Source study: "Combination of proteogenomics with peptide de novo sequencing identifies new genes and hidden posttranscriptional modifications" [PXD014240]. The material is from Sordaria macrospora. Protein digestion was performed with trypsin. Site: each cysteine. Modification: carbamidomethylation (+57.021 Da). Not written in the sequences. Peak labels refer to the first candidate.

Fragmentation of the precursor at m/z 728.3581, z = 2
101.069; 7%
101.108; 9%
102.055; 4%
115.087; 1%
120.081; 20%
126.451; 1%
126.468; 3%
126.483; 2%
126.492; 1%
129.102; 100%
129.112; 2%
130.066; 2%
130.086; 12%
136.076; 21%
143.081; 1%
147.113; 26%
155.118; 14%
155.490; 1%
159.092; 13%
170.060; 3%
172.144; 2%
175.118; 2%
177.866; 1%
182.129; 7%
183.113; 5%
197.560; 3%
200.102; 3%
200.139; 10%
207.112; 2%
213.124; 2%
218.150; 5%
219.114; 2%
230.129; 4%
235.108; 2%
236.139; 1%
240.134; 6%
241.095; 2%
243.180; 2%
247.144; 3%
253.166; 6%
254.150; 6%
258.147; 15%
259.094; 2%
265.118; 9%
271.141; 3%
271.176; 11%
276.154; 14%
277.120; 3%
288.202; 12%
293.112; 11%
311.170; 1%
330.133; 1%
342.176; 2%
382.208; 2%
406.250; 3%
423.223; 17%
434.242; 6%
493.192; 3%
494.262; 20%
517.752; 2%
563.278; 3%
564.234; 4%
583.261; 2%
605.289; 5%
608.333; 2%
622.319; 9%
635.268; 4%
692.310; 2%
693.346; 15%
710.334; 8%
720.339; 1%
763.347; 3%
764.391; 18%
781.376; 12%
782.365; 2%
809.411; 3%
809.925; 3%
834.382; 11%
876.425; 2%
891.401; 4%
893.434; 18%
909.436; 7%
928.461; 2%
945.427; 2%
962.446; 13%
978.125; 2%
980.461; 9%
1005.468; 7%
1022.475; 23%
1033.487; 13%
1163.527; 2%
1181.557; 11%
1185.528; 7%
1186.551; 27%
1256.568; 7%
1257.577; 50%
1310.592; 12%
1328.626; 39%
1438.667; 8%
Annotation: 147.113 [y1 +K], 276.154 [y2 +E], 423.223 [y3 +F], 494.262 [y4 +A], 622.319 [y5 +Q], 693.346 [y6 +A], 764.391 [y7 +A], 893.434 [y8 +E], 1022.475 [y9 +E], 1185.528 [y10 +Y], 1256.568 [y11 +A], 200.139 [b2 +KA], 271.176 [b3 +A], 434.242 [b4 +Y], 563.278 [b5 +E], 763.347 [b7 +EA], 962.446 [b9 +AQ], 1033.487 [b10 +A], 129.102 [y1-H2O], 130.086 [y1-NH3], 258.147 [y2-H2O], 605.289 [y5-NH3], 876.425 [y8-NH3], 1005.468 [y9-NH3], 1310.592 [y12-NH3], 182.129 [b2-H2O], 183.113 [b2-NH3], 253.166 [b3-H2O], 254.150 [b3-NH3], 945.427 [b9-NH3], 1163.527 [b11-NH3], 101.108 [a1], 172.144 [a2], 243.180 [a3], 115.087 [int AA-CO], 143.081 [int AA], 200.102 [int AQ], 207.112 [int AY-CO], 219.114 [int AF], 235.108 [int AY], 265.118 [int YE-CO], 271.141 [int AAQ], 293.112 [int YE], 342.176 [int AAQA], 493.192 [int AYEE], 101.069 [immonium Q], 102.055 [immonium E], 120.081 [immonium F], 136.076 [immonium Y]
Leading candidate: KAAYEEAAQAFEK
ID confidence: high
Other contenders: none
Molecular formula: C65H98N16O22
Calculated monoisotopic mass: 1454.7042 Da
Precursor mass error: -1.7 ppm
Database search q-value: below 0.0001
Protein: TOG domain-containing protein (SMACR_06093, A0A8S8ZKU9)
Organism: Sordaria macrospora
Measured neutral mass: 1454.702 Da
Residues whose order the peaks leave open: K1-A2